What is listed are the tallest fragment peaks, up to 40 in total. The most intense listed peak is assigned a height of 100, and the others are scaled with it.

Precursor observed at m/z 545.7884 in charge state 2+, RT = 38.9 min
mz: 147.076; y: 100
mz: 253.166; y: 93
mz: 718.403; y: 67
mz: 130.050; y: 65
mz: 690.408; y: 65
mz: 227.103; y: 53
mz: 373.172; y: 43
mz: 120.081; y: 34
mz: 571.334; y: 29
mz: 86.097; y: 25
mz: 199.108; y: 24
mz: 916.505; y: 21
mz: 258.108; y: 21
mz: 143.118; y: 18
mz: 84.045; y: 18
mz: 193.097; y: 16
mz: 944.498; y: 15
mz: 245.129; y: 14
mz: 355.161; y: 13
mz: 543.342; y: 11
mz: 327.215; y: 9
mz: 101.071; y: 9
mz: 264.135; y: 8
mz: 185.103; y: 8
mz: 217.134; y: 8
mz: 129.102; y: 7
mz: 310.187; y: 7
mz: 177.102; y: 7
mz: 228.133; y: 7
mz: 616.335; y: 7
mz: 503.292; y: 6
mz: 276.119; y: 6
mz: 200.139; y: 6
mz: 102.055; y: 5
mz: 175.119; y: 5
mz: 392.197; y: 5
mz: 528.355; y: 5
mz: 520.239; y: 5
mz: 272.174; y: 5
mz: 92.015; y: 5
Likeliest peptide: (cam)-IRPFFPEQ
Probability: 70%
Neutral mass: 1089.562 Da
Ions assigned: 84.045 imm. E-H2O | 86.097 imm. L/I | 101.071 imm. Q | 102.055 imm. E | 120.081 imm. F | 130.050 y1-NH3 | 143.118 a1 | 147.076 y1 | 199.108 internal PE-CO | 217.134 internal PF-CO | 227.103 internal PE | 245.129 internal PF | 258.108 y2-H2O | 276.119 y2 | 310.187 b2-NH3 | 327.215 b2 | 355.161 y3-H2O | 373.172 y3 | 392.197 internal PFF | 520.239 y4 | 543.342 a4 | 571.334 b4 | 690.408 a5 | 718.403 b5 | 916.505 a7 | 944.498 b7

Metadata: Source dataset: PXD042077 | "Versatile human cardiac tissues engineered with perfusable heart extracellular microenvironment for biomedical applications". Taxonomy: Sus scrofa domesticus. Porcine hearts decellularized and processed to ECM hydrogel; bottom-up proteomics digestion; LC-MS/MS on Q Exactive HF. Sample details: material: decellularized heart extracellular matrix hydrogel. The digestion used trypsin. Spectra from Q Exactive HF, fragmentation method HCD.